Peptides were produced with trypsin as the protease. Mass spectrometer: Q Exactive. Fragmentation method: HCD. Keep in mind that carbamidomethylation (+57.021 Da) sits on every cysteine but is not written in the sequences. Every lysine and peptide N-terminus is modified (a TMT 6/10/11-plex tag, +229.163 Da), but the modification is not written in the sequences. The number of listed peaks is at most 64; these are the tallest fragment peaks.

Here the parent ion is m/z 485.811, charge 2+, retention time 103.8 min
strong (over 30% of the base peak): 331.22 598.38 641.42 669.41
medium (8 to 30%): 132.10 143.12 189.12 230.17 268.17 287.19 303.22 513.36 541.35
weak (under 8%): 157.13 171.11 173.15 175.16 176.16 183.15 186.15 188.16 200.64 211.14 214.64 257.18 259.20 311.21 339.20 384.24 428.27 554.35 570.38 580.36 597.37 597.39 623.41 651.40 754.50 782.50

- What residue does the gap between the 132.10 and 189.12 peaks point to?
  The match is glycine (G): gap 57.02, residue mass 57.02.

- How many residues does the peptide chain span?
  Peptide length = 8 residues.

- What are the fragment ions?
  132.10 y1 | 189.12 y2 | 331.22 b1 | 428.27 b2 | 541.35 b3 | 598.38 b4 | 669.41 b5 | 782.50 b6 | 171.11 y2-H2O | 580.36 b4-H2O | 651.40 b5-H2O | 303.22 a1 | 513.36 a3 | 570.38 a4 | 641.42 a5 | 754.50 a6 | 183.15 PL-CO internal | 211.14 PL internal | 268.17 PLG internal | 339.20 PLGA internal | 230.17 intact tag

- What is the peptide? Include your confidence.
  TPLGALGL
Estimated probability: 99%